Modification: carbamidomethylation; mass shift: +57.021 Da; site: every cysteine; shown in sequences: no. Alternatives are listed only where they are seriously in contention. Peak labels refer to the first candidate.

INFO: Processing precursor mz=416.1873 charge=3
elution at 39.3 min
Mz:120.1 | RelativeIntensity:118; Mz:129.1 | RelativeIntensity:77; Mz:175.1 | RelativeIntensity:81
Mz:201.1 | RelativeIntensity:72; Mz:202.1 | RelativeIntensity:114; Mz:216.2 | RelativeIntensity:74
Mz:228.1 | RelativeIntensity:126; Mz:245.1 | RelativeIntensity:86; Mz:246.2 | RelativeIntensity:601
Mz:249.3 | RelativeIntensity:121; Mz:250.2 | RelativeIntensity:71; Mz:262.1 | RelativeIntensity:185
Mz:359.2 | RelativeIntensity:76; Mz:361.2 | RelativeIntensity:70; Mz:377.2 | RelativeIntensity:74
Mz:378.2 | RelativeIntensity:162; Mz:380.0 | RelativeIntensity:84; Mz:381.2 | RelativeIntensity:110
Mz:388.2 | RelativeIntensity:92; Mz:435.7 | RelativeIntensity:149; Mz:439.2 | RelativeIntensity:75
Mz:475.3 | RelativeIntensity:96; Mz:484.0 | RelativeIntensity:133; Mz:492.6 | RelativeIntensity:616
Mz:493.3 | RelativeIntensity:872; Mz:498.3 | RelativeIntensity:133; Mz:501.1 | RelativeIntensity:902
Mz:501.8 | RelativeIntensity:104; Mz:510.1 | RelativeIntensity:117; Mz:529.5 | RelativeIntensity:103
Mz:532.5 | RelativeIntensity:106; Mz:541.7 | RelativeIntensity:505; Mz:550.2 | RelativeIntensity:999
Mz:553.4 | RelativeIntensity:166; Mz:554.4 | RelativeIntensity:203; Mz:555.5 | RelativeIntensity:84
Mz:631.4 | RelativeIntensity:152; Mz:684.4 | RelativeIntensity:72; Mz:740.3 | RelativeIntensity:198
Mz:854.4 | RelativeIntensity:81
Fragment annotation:
mz,ion
120.1,imm F
129.1,y1-H2O
228.1,y2-H2O
245.1,b2-NH3
246.2,y2
262.1,b2
359.2,b3-H2O
361.2,y3
377.2,b3
378.2,y6²⁺
435.7,y7²⁺
493.3,y8²⁺
498.3,y4
501.1,b8²⁺
550.2,y9²⁺
684.4,y5
Putative peptide: FNDN[Deamidated]AWHDVK (confidence 99%)
Molecular formula: C56H75N15O18
Mass error: -1.1 ppm
Intensity explained: 57%
Cleavages seen: 8 of 9
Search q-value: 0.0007
Neutral mass: 1245.540 Da
Residues whose order the peaks leave open: V9-K10

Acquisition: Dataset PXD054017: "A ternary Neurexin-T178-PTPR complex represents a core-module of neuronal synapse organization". Species in the dataset: Mus musculus and Rattus norvegicus. Recorded for this sample: material: brain membrane fraction; treatment: affinity purification with anti-NXPH3; method: Orbitrap Elite, CID top10. Enzyme used for proteolysis: trypsin. MS/MS fragmentation: CID. The fragment scans are low resolution (about ±0.5 m/z).